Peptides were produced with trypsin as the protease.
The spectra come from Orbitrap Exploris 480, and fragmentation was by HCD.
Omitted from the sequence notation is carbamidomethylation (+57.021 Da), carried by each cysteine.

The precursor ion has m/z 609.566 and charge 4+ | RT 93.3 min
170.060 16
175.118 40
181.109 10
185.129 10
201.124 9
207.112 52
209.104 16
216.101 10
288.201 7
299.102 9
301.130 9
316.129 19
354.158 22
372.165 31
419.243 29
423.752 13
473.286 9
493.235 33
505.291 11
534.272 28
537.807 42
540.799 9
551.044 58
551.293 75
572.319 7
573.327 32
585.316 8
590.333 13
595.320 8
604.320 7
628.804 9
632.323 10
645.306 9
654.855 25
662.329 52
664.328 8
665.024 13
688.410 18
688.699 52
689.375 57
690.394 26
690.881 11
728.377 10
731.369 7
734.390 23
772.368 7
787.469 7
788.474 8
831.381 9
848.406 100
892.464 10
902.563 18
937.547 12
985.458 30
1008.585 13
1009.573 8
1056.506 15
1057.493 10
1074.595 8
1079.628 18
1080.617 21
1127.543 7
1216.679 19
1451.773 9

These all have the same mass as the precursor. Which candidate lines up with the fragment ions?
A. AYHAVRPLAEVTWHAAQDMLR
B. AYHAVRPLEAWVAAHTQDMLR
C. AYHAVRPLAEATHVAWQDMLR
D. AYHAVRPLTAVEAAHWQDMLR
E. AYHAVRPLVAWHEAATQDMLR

D, that is, AYHAVRPLTAVEAAHWQDMLR.

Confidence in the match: high
Peak identities: 175.118 [y1]; 288.201 [y2]; 419.243 [y3]; 534.272 [y4]; 662.329 [y5]; 848.406 [y6]; 985.458 [y7]; 493.235 [y7++]; 1056.506 [y8]; 1127.543 [y9]; 628.804 [y10++]; 665.024 [y17+++]; 688.699 [y18+++]; 734.390 [y19+++]; 551.044 [y19++++]; 372.165 [b3]; 1009.573 [b9]; 505.291 [b9++]; 540.799 [b10++]; 590.333 [b11++]; 654.855 [b12++]; 645.306 [y5-NH3]; 831.381 [y6-NH3]; 354.158 [b3-H2O]; 207.112 [a2]; 181.109 [int HA-CO]; 209.104 [int HA]; 301.130 [int YH]; 551.293 [y19++++ isotope]